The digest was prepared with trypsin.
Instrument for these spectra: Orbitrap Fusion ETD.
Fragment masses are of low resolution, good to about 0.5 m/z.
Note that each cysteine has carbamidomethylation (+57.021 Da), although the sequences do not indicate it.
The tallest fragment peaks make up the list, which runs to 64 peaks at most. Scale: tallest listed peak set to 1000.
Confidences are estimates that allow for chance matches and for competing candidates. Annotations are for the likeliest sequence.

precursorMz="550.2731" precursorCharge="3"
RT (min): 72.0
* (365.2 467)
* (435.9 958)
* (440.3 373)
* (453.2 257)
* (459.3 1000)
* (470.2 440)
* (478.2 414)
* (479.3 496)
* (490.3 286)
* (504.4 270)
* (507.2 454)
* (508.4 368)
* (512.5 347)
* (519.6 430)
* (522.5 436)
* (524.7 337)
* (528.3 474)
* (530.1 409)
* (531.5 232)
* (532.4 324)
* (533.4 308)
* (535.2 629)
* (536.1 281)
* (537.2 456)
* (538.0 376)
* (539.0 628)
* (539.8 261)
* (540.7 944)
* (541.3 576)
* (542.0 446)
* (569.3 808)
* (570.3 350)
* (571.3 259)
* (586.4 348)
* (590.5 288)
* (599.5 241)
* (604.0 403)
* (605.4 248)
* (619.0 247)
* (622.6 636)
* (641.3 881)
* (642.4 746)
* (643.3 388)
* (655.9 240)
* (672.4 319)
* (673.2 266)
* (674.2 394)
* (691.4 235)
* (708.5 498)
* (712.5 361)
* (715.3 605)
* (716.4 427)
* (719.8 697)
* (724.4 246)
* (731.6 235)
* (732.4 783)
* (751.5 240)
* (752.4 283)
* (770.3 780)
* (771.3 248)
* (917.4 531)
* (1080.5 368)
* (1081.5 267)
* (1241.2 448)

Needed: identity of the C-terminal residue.
Lysine (K).

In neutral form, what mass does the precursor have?
Computed: 1647.797 Da. Method: (m/z − 1.00728) × 3.

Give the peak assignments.
mz,ion
365.2,y3
478.2,y4
641.3,y5
770.3,y6
917.4,y7
459.3,y7^2
1080.5,y8
540.7,y8^2
590.5,y9^2
732.4,y12^2
470.2,b5
569.3,b6
440.3,b8^2
586.4,b10^2
708.5,b12^2
453.2,b5-17
570.3,b6 iso1
771.3,y6 iso1
1081.5,y8 iso1

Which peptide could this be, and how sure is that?
ANGNLVYFEYIMSK, secure, 99%

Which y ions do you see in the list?
y3, y4, y5, y6, y7, y8, y9 and y12.

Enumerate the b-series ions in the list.
b5, b6, b8, b10 and b12.

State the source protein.
Prolyl 4-hydroxylase subunit alpha-1 (P4ha1, Q60715), residues 241 to 254.